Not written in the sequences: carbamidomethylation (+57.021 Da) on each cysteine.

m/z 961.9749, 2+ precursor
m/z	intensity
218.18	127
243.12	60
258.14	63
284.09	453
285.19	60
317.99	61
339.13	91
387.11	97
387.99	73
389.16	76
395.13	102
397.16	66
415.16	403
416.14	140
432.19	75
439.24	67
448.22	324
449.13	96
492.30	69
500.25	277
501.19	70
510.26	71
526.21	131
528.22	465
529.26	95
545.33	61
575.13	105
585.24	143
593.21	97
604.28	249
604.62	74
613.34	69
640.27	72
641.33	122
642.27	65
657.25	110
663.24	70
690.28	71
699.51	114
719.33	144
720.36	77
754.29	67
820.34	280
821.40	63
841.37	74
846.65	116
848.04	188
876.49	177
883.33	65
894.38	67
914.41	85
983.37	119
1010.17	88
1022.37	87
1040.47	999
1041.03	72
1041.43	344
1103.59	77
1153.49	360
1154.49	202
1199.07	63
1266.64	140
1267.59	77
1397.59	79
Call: LEPGEMLIGYTDGVTEAK 99%
Chemical formula: C84H135N19O30S | Precursor mass error: +0.5 ppm | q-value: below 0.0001 | Organism: Trichodesmium erythraeum | Precursor neutral mass: 1921.935 Da | Residues whose order the peaks leave open: L1-E2, P3-G4, G13-V14, T15-E16, A17-K18
Fragment assignments: y10 at 1040.47, y11 at 1153.49, y4 at 448.22, y8 at 820.34, y6 at 604.28, y11 M+1 at 1154.49, y7 at 719.33, y12 at 1266.64, b5 at 526.21, y2 at 218.18, y9 at 983.37, y13(2+) at 699.51, b6 at 657.25, y4 M+1 at 449.13, y10-18 at 1022.37, y13 at 1397.59, y12 M+1 at 1267.59, y7 M+1 at 720.36, b10 at 1103.59, b6-17 at 640.27, y13-18(2+) at 690.28, y9(2+) at 492.30, b4 at 397.16, b8 at 883.33, y8 M+1 at 821.40, b2 at 243.12

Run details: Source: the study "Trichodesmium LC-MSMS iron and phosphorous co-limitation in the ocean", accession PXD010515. Taxon: Trichodesmium erythraeum IMS101. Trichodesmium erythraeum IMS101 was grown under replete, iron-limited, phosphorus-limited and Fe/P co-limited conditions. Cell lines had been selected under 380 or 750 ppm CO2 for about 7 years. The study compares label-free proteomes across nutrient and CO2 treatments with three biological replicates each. Sample conditions: strain: IMS101. Protease: trypsin. Data were collected on Orbitrap Fusion. Fragment m/z values are accurate only to about 0.5.